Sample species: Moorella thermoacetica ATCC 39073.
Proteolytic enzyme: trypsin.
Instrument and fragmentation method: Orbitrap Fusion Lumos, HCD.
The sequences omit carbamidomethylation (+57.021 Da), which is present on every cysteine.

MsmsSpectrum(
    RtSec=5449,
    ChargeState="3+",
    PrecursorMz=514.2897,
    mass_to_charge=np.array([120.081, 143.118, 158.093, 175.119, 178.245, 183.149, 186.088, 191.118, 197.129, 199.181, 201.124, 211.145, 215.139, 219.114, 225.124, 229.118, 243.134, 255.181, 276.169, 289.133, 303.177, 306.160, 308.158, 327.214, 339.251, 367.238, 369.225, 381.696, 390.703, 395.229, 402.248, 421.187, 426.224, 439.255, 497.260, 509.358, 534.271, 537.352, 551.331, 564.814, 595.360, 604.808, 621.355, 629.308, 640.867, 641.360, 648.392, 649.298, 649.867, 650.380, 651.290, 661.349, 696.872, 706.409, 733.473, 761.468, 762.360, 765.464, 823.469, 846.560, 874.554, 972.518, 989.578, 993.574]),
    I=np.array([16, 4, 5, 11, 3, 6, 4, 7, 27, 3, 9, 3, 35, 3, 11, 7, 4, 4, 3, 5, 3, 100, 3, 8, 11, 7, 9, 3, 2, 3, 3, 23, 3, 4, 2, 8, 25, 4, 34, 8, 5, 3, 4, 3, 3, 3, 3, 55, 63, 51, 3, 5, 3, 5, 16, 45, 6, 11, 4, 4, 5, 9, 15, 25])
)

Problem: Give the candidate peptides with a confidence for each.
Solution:
  ELGLRPLLDLDMR: 99%

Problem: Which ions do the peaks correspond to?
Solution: {"158.09": "y1-NH3", "175.12": "y1", "183.15": "internal-PL-CO", "201.12": "internal-LD-CO", "211.15": "internal-PL", "215.14": "a2", "225.12": "b2-H2O", "229.12": "internal-LD", "243.13": "b2", "276.17": "b5-H2O 2+", "289.13": "y2-NH3", "306.16": "y2", "327.21": "internal-GLR", "381.70": "y6 2+", "395.23": "b4-H2O", "421.19": "y3", "439.26": "internal-PLLD", "534.27": "y4", "551.33": "b5-H2O", "564.81": "y9 2+", "621.36": "y10 2+", "640.87": "y11-H2O 2+", "649.30": "y5", "649.87": "y11 2+", "706.41": "y12 2+", "761.47": "b7-H2O", "874.55": "b8-H2O", "972.52": "y8", "989.58": "b9-H2O"}

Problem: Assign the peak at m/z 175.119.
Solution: Identity of m/z 175.119: y1 - the last residue (R), charge 1+.

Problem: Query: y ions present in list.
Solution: y1, y2, y3, y4, y5, y6, y8, y9, y10, y11 and y12.

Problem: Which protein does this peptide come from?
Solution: Nicotinate-nucleotide--dimethylbenzimidazole phosphoribosyltransferase (cobT, Q2RHR6), residues 308 to 320 (shared; other genes: 2).